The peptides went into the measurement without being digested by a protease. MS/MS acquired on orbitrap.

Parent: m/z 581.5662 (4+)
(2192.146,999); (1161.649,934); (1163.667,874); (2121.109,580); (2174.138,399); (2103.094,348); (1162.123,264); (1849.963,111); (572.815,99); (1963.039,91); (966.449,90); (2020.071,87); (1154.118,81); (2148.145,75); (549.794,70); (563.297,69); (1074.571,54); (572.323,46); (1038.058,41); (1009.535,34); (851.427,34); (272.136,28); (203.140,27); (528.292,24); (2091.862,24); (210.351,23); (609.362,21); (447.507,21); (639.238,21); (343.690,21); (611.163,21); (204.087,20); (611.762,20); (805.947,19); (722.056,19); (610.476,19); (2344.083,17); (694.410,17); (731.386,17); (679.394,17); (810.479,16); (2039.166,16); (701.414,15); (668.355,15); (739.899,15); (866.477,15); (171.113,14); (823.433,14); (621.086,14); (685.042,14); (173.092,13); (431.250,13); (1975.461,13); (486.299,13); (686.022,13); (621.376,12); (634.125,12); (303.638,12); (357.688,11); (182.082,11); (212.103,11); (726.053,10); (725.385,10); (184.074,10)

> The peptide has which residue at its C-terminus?
L/I (leucine or isoleucine).

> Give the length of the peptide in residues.
A total of 19 residues.

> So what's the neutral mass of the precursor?
2322.236 Da = 4 × (m/z − 1.00728).

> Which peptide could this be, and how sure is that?
RDQKWHDKQYKKAHLGTAL
How sure: 99%

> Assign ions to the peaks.
171.113: LG internal
173.092: TA internal
203.140: y2
272.136: b2
357.688: b5 2+
528.292: b4
679.394: y12 2+
731.386: b18 3+
810.479: y8
823.433: a6
851.427: b6
966.449: b7
1162.123: precursor 2+
1849.963: b14
1963.039: b15
2020.071: b16
2103.094: b17-H2O
2121.109: b17
2174.138: b18-H2O
2192.146: b18

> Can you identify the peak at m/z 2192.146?
m/z 2192.146 is assigned as b18, that is, the first 18 residues (RDQKWHDKQYKKAHLGTA), charge 1+.

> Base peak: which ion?
It is b18 at m/z 2192.146: the first 18 residues (RDQKWHDKQYKKAHLGTA), charge 1+.

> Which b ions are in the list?
b2, b4, b5, b6, b7, b14, b15, b16, b17 and b18.

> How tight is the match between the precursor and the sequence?
theoretical_mz=581.5659; error=+0.5 ppm.